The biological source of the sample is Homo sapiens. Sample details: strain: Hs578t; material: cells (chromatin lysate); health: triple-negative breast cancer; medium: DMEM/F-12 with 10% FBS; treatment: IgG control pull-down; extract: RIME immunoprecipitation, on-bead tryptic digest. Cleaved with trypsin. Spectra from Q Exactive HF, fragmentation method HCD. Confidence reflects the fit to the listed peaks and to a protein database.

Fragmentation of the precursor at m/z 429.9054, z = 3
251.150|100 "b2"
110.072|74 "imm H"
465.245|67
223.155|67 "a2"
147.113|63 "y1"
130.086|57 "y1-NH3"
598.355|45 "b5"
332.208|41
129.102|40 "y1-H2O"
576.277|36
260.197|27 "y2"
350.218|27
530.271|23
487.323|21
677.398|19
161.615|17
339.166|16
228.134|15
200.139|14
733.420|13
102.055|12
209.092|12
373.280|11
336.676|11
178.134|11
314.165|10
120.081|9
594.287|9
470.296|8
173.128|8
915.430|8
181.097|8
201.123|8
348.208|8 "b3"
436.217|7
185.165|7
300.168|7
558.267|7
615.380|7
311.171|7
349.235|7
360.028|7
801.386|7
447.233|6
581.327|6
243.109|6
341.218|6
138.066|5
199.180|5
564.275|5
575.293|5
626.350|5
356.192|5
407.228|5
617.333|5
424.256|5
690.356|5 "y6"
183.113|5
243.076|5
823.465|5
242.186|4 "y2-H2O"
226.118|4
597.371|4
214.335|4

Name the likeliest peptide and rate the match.
HIPHIQGNMIK
Probability: 95%
Other contenders: nothing close

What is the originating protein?
Solute carrier family 15 member 2 (SLC15A2, Q16348), residues 711 to 721.